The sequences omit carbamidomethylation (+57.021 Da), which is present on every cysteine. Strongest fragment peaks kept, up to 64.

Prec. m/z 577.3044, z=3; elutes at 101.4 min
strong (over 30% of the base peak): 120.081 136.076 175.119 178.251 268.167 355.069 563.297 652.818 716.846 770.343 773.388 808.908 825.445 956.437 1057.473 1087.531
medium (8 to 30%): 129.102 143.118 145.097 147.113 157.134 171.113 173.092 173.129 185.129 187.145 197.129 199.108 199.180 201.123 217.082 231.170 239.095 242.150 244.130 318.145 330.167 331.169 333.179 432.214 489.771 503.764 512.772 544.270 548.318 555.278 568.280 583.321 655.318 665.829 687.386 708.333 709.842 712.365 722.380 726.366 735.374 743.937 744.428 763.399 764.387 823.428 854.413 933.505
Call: IALQSDLLGAYSLGMR, carrying a sodium ion in place of a proton (+21.982 Da) at an undetermined site
Match probability: 0.45
Not ruled out: IAIQSDLLGAYSLGMR, carrying a sodium ion in place of a proton (+21.982 Da) at an undetermined site [0.45]
Mass alone cannot separate the I and L versions.
Neutral mass: 1728.891 Da
Interpreted peaks under the best match: 136.076 Y immonium, 157.134 a2, 175.119 y1, 185.129 b2, 242.150 internal-LGA, 563.297 y5, 652.818 y12^2+, 708.333 y13-17^2+, 716.846 y13^2+, 726.366 y6, 763.399 b7, 764.387 y14-18^2+, 773.388 y14^2+, 808.908 y15^2+, 854.413 y8, 933.505 b9

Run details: Sample species: Moorella thermoacetica ATCC 39073. Sample conditions: strain: ATCC 39073. Digestion of the proteins employed trypsin. Instrument: Orbitrap Fusion Lumos, HCD.